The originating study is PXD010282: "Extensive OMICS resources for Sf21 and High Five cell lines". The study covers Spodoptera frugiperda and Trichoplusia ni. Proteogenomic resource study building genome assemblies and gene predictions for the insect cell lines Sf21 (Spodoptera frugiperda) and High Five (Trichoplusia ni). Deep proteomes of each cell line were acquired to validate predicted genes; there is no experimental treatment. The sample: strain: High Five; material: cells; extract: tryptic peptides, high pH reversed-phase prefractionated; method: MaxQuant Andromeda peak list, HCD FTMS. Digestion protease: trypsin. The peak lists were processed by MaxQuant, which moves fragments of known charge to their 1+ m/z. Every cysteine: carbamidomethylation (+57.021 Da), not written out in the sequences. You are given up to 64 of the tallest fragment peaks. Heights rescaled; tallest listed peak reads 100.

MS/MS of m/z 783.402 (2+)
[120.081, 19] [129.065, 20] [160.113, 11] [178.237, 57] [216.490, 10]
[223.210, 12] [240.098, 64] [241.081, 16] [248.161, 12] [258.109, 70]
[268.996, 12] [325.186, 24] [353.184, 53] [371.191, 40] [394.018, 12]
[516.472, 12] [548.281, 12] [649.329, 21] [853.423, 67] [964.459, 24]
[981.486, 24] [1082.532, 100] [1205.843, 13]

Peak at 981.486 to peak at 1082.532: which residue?
The two peaks differ by 101.046; this matches threonine (T), residue mass 101.048.

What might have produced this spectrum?
EQLLTQGFTNWTK
Chance of being right: 99%

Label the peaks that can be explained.
120.081 [Imm-F], 240.098 [b2-H2O], 241.081 [b2-NH3], 248.161 [y2], 258.109 [b2], 353.184 [b3-H2O], 371.191 [b3], 548.281 [y4], 649.329 [y5], 853.423 [y7], 964.459 [y8-NH3], 981.486 [y8], 1082.532 [y9]

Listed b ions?
b2 and b3.

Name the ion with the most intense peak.
Ion: y9. m/z: 1082.532. Corresponds to the last 9 residues (TQGFTNWTK), charge 1+.

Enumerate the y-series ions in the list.
y2, y4, y5, y7, y8 and y9.